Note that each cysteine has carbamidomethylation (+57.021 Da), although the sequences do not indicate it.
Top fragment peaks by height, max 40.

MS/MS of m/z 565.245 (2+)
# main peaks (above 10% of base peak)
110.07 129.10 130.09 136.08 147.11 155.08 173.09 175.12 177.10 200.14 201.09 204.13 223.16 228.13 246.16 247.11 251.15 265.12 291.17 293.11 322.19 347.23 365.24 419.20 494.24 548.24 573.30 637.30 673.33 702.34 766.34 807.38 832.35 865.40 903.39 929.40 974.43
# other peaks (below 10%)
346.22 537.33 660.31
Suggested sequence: AEYESM(ox)QQK
ID confidence: 0.99
Competing matches: none
Mods: oxidation on M6; Chemical formula: C46H72N12O19S; Cleavages seen: 4 of 8; Taxon: Bos taurus; Cleavage: one end was not made by the enzyme; Order taken from the database: A1-E2, S5-Q8
Peak identities: y1-H2O at 129.10 | y1-NH3 at 130.09 | imm Y at 136.08 | y1 at 147.11 | a2 at 173.09 | b2 at 201.09 | y5-CH4SO at 573.30 | y5 at 637.30 | y6-CH4SO at 702.34 | y6 at 766.34 | y7-CH4SO at 865.40 | y7 at 929.40

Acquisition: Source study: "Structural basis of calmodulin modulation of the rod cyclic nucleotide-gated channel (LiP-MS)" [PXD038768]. Organism(s): Bos taurus. The sample: material: rod outer segment membranes. The protein sample was treated with trypsin for digestion. Fragmentation: HCD; instrument: Orbitrap Exploris 480.